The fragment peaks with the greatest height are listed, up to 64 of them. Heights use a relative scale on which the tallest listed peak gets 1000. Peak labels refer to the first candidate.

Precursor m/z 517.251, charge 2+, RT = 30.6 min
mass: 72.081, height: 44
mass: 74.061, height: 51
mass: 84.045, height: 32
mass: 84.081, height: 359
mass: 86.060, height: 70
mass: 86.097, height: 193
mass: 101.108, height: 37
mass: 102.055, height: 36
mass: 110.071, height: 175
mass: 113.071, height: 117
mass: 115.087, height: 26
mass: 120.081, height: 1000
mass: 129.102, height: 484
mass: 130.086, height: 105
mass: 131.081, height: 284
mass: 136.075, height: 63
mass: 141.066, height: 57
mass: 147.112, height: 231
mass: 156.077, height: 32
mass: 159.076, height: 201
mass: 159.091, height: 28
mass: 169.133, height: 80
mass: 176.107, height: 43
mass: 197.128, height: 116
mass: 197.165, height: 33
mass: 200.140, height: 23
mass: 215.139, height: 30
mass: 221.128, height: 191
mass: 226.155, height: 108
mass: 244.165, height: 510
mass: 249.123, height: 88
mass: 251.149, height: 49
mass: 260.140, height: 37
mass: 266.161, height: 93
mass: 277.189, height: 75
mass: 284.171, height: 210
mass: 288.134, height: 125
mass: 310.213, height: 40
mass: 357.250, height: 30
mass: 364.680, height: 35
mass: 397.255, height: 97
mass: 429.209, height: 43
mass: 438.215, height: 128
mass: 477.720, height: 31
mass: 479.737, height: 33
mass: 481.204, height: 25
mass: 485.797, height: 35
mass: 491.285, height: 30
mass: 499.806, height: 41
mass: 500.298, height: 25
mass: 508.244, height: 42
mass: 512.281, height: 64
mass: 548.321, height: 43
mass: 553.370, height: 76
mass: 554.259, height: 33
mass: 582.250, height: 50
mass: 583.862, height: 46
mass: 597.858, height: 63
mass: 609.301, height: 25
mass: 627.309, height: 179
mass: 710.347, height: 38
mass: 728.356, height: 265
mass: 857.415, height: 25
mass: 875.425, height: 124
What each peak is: 147.112 (y1 +K) | 284.171 (y2 +H) | 397.255 (y3 +L) | 512.281 (y4 +D) | 627.309 (y5 +D) | 728.356 (y6 +T) | 364.680 (y6++) | 875.425 (y7 +F) | 438.215 (y7++) | 159.076 (b2 +GT) | 129.102 (y1-H2O) | 130.086 (y1-NH3) | 266.161 (y2-H2O) | 609.301 (y5-H2O) | 710.347 (y6-H2O) | 857.415 (y7-H2O) | 429.209 (y7-H2O++) | 479.737 (y8-H2O++) | 141.066 (b2-H2O) | 288.134 (b3-H2O) | 131.081 (a2) | 508.244 (precursor-H2O++) | 221.128 (internal TF-CO) | 249.123 (internal TF) | 251.149 (internal LH) | 481.204 (internal DDLH) | 74.061 (imm T) | 84.081 (imm K-NH3) | 86.097 (imm L/I) | 101.108 (imm K) | 110.071 (imm H) | 120.081 (imm F)
What it could be:
1. GTFTDDLHK: very strong, 99%
Monoisotopic mass: 1032.4876 Da | Explained intensity: 71% | Bonds covered: 7 of 8 | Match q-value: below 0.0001 | Observed mass: 1032.487 Da | Order not shown by the fragments: G1-T2

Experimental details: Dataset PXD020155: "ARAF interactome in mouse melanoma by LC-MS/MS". The sample derives from Mus musculus. Experimental condition: strain: NRAS-mutated mouse melanoma cells; material: cultured melanoma cells; medium: HAM F-12 with 10% fetal bovine serum; extract: anti-ARAF immunoprecipitation, on-bead tryptic digest. Cleaved with trypsin. The instrument was Q Exactive HF-X, and the fragmentation method was HCD.